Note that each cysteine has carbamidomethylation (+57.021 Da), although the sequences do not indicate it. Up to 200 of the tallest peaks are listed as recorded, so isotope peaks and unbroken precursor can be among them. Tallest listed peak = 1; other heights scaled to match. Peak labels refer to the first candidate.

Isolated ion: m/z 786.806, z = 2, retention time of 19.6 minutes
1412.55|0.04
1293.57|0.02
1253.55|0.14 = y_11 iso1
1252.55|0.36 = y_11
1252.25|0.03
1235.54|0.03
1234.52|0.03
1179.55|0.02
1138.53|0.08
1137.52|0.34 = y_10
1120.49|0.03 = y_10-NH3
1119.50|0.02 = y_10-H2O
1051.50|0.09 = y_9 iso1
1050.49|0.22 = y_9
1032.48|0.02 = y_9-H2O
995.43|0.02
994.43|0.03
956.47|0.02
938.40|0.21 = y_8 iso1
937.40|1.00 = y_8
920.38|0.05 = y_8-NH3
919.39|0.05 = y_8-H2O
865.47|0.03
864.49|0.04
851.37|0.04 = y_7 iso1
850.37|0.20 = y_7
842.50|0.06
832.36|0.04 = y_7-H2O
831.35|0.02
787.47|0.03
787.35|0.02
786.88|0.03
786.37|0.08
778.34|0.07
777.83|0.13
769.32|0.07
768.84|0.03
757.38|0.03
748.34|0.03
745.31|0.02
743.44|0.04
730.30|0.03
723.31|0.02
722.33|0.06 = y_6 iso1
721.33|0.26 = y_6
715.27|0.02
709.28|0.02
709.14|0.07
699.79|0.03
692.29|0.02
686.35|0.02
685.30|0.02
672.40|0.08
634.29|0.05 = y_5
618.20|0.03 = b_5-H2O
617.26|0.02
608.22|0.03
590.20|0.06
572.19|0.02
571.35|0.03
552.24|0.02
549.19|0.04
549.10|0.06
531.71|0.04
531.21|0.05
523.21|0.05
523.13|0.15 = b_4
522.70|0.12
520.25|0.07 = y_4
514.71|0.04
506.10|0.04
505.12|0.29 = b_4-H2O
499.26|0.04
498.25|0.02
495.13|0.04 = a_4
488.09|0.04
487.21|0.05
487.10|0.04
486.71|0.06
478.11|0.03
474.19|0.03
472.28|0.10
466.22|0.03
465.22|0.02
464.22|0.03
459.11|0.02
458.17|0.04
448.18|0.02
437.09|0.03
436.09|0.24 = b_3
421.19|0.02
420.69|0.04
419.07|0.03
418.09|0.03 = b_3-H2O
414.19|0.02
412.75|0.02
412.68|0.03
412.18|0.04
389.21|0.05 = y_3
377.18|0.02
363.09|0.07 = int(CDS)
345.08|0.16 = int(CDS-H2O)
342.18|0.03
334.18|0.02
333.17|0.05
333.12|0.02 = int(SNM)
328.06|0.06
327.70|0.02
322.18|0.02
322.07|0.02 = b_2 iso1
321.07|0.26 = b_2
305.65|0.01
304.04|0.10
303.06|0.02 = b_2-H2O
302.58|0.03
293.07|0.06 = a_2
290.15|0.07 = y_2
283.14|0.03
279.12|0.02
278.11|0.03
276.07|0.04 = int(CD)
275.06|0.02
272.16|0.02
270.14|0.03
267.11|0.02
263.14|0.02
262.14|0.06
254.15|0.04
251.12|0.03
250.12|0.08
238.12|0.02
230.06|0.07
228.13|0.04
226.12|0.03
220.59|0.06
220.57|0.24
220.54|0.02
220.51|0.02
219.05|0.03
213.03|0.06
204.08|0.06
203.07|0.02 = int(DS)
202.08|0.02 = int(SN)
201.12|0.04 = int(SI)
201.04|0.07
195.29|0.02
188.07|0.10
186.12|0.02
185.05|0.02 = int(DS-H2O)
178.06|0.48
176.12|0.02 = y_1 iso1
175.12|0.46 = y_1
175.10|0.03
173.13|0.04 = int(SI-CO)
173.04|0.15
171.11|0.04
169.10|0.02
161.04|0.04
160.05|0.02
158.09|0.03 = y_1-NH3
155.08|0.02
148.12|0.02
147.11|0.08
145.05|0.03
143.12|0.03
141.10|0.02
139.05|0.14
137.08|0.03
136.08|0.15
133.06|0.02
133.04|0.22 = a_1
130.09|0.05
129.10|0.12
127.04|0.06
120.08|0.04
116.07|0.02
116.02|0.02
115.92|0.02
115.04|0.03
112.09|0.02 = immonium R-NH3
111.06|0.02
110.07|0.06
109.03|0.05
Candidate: CCDSISESNMVDR
Confidence: high
Intensity explained: 48%; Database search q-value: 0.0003; Source protein: Plasmodium RESA N-terminal domain-containing protein (PF3D7_0532300, Q8I3F1); Position in protein: 107-119

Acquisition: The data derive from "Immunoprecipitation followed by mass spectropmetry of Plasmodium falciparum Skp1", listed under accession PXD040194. organism=Plasmodium falciparum 3D7. Protease: trypsin. The instrument was Q Exactive HF, and the fragmentation method was HCD.